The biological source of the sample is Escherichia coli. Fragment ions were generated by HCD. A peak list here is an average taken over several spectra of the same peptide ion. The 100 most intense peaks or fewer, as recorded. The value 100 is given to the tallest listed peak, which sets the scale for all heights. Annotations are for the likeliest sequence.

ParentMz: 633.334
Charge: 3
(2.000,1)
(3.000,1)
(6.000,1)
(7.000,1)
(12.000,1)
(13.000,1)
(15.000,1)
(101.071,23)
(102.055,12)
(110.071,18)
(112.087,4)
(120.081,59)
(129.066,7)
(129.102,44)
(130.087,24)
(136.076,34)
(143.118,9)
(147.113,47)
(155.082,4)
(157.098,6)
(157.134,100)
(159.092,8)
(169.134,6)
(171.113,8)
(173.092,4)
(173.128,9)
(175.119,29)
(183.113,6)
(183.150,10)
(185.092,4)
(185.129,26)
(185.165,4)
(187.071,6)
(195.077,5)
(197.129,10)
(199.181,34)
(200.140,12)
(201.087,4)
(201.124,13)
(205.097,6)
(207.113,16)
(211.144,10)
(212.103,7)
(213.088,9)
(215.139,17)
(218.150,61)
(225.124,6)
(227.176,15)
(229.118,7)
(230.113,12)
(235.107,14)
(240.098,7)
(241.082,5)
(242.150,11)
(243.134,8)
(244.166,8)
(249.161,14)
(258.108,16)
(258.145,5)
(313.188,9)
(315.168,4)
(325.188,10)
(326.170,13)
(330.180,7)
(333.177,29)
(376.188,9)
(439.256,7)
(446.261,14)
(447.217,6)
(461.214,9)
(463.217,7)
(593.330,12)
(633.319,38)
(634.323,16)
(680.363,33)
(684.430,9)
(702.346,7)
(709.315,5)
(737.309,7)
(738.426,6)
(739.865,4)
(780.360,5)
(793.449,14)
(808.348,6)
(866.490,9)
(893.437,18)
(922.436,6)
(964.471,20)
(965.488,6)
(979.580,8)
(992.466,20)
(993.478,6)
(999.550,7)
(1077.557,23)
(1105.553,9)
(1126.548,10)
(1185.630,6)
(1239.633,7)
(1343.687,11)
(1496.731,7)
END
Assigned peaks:
ion	m/z
immonium Q	101.071
immonium E	102.055
immonium F	120.081
y1-H2O	129.102
y1-NH3	130.087
y1	147.113
a2	157.134
b2	185.129
y2-H2O	200.140
y2-NH3	201.124
y2	218.150
b3	313.188
y3-H2O	315.168
y3	333.177
int. FLD	376.188
y4	446.261
int. SFLD	463.217
y5	593.330
y6	680.363
y7	793.449
a10	964.471
a10 isotope	965.488
b10	992.466
b10 isotope	993.478
a11	1077.557
b11	1105.553
y13	1343.687
Matches:
- AIQELGTGEALISFLDAK with a sodium ion in place of a proton (+21.982 Da); the site is not settled: 0.99